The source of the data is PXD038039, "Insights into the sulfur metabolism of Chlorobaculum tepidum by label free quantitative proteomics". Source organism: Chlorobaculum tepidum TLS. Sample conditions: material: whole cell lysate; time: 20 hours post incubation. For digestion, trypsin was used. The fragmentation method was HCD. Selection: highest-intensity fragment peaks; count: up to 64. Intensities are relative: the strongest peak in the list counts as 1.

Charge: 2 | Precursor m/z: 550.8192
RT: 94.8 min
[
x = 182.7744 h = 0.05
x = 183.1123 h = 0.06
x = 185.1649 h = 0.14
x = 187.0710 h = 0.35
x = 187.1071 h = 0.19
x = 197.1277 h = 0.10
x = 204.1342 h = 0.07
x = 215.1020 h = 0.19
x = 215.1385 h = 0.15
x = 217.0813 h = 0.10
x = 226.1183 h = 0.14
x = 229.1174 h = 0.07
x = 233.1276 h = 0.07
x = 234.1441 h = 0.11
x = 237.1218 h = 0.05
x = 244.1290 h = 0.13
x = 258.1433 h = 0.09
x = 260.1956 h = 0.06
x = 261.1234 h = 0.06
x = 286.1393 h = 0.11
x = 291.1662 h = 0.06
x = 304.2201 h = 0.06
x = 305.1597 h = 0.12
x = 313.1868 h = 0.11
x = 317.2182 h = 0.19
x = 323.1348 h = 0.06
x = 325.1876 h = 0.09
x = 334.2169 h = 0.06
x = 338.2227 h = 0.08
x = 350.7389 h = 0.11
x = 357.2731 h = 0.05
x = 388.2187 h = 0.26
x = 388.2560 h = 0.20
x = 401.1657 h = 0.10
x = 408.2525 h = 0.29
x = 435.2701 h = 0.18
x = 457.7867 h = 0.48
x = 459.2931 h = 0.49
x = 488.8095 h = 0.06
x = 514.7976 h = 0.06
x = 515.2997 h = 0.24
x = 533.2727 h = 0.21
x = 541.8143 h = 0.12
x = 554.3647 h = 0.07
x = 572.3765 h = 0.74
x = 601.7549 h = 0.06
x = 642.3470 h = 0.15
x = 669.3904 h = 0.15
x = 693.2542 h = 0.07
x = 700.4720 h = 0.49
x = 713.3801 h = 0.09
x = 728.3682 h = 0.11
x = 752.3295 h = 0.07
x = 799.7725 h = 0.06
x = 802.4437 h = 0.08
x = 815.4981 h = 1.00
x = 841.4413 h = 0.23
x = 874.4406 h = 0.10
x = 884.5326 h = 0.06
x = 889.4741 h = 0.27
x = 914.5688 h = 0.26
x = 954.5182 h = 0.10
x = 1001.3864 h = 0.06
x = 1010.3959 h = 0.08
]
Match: ADVDKLAAGLK 0.99
Calculated monoisotopic mass: 1099.6237 Da
Precursor error: +0.1 ppm
Bond coverage: 10 of 10
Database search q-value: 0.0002
Peptide ends: one end was not made by the enzyme
Order not fixed by the main ion series: none
Peak annotations:
ion	m/z
y2 +LK	260.1956
y3 +G	317.2182
y4 +A	388.2560
y5 +A	459.2931
y6 +L	572.3765
y7 +K	700.4720
y7(2+)	350.7389
y8 +D	815.4981
y8(2+)	408.2525
y9 +V	914.5688
y9(2+)	457.7867
y10(2+) +D	515.2997
b2 +AD	187.0710
b3 +V	286.1393
b4 +D	401.1657
b6 +KL	642.3470
b7 +A	713.3801
b9 +AG	841.4413
b10 +L	954.5182
a3	258.1433
precursor-H2O(2+)	541.8143
internal-DV-CO	187.1071
internal-DV	215.1020
internal-DK	244.1290
internal-LAAG	313.1868